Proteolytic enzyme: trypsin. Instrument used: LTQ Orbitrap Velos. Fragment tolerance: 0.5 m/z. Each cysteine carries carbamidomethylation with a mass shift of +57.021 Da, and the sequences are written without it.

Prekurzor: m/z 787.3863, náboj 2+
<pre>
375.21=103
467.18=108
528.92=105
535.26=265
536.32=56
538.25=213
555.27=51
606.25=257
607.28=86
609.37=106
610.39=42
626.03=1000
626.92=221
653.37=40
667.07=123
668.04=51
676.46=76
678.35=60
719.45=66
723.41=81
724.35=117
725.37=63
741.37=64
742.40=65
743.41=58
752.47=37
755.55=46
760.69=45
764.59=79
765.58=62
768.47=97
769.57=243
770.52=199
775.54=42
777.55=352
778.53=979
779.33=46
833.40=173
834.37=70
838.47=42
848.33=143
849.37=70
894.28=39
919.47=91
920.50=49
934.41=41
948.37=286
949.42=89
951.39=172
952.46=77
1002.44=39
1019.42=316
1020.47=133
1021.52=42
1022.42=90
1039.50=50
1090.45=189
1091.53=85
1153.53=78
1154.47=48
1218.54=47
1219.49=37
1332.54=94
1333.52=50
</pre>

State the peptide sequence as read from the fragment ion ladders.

The precursor ion (m/z 787.3863, charge 2+) has a neutral mass of 1572.758 Da.

Take water plus a proton (19.018) as the start and read the y series from the C-terminus:
y 375.21: +356.19 = a gap, left open
y 535.26: +160.05 = C(+57.02)
y 606.25: +70.99 = A
y 719.45: +113.20 = L/I
y 833.40: +113.95 = N
y 948.37: +114.97 = D
y 1019.42: +71.05 = A
y 1090.45: +71.03 = A
y 1218.54: +128.09 = K/Q
y 1332.54: +114.00 = N
End of the y ladder to MH+: 241.23 = tentatively K/Q + L/I, order unknown

b series, reading in from the N-terminus, initial value a proton (1.007):
b 555.27: +554.26 = a gap, left open
b 741.37: +186.10 = tentatively W, or A + D, or E + G, or S + V, order unknown
b 1039.50: +298.13 = a gap, left open

Putting the steps together: (241.23 Da)N(K/Q)AADNLAC(356.19 Da). This is not a full sequence. Any L could be I.

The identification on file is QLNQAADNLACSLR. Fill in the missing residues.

241.23: QL, 241.143 by calculation
356.19: SLR, 356.217 by calculation
Whole peptide: calculated 1572.768 Da, measured 1572.758.

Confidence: very high
Identified fragments: p-18^2 = 778.53, y9 = 1019.42, y8 = 948.37, y4 = 535.26, y5 = 606.25, b5-17 = 538.25, y10 = 1090.45, y7 = 833.40, b9-17 = 951.39, y9 isotope = 1020.47, y12^2 = 667.07, b7-17 = 724.35, b4-17 = 467.18, b6-17 = 609.37, y3 = 375.21, y12 = 1332.54, b10-17 = 1022.42, y8 isotope = 949.42, y5 isotope = 607.28, y10 isotope = 1091.53, y13^2 or b7-18 = 723.41, b9-17 isotope = 952.46, y7 isotope = 834.37, y6 = 719.45, b7 = 741.37, b7-17 isotope = 725.37, y4 isotope = 536.32, b5 = 555.27, b10 = 1039.50, y12 isotope = 1333.52, y11 = 1218.54, b6-17 isotope = 610.39, y9-17 = 1002.44, y11 isotope = 1219.49